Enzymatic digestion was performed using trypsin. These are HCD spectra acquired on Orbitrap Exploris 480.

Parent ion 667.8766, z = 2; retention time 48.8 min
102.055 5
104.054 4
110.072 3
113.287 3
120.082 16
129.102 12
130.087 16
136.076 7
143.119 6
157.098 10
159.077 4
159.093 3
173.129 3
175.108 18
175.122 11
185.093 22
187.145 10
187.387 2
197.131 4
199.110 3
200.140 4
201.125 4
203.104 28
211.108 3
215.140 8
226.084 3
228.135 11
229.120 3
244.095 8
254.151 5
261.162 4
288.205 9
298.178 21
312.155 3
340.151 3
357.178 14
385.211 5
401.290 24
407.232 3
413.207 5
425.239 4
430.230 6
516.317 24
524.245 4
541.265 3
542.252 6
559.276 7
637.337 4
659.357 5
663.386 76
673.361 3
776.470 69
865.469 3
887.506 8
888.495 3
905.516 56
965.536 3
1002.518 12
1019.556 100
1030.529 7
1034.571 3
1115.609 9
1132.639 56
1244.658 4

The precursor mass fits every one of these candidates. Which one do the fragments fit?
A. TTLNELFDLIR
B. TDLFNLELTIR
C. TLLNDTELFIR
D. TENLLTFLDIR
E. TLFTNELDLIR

A (TTLNELFDLIR). Matching b and y ions: 12 for A, 2 for B, 3 for C, 4 for D and 5 for E.

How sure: confident, 99%
Ion assignments:
immonium E 102.055
immonium F 120.082
a2 175.108
y1 175.122
b2-18 185.093
internal TL-28 187.145
internal TL-18 197.131
internal LN-28 200.140
internal DL-28 201.125
b2 203.104
internal TL 215.140
internal NE-18 226.084
internal LN 228.135
internal DL 229.120
internal NE 244.095
internal LF 261.162
y2 288.205
b3-18 298.178
internal LNE 357.178
y3 401.290
b4-17 413.207
b4 430.230
y4 516.317
b5-18 541.265
b5-17 542.252
b5 559.276
parent-17^2 659.357
y5 663.386
y6 776.470
y7-18 887.506
y7-17 888.495
y7 905.516
y8 1019.556
y9-17 1115.609
y9 1132.639